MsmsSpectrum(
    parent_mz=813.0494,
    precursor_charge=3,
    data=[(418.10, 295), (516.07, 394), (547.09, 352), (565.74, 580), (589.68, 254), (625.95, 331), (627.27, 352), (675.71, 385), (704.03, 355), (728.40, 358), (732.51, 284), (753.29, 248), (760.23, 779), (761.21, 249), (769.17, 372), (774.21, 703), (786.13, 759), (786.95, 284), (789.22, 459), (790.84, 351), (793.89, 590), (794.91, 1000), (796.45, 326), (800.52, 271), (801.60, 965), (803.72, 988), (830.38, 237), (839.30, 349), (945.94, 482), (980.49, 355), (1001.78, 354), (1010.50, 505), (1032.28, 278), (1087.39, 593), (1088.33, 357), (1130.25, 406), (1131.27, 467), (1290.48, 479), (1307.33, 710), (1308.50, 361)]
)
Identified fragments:
- y(4), 418.10
- y(5), 547.09
- y(7), 760.23
- y(10), 1087.39
- y(12), 1307.33
- y(13)^2, 704.03
- b(11)^2, 516.07
- b(12), 1130.25
- b(12)^2, 565.74
- b(14)^2, 675.71
- b(15)^2, 732.51
- b(17)^2, 839.30
- b(19)^2, 945.94
- b(20)^2, 1010.50
- b(17)-H2O^2, 830.38
- y(7) iso1, 761.21
- y(10) iso1, 1088.33
- y(12) iso1, 1308.50
Proposed peptide: AAGGHAFSNM(+15.99)AVGYNNVNVEAATR 0.90
Mods: oxidation on M10
Formula: C102H157N33O35S
Calculated monoisotopic mass: 2436.1241 Da
Mass error: +0.9 ppm
Bond coverage: 7 of 23
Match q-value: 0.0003

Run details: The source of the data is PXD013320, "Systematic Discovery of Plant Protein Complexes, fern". The sample was taken from Ceratopteris richardii. Experimental condition: run type: fraction series; material: frond extract; extract: native extract, size exclusion chromatography. Protein cleavage by trypsin. Source instrument: Orbitrap Fusion. Expect fragment mass errors of up to 0.5 m/z.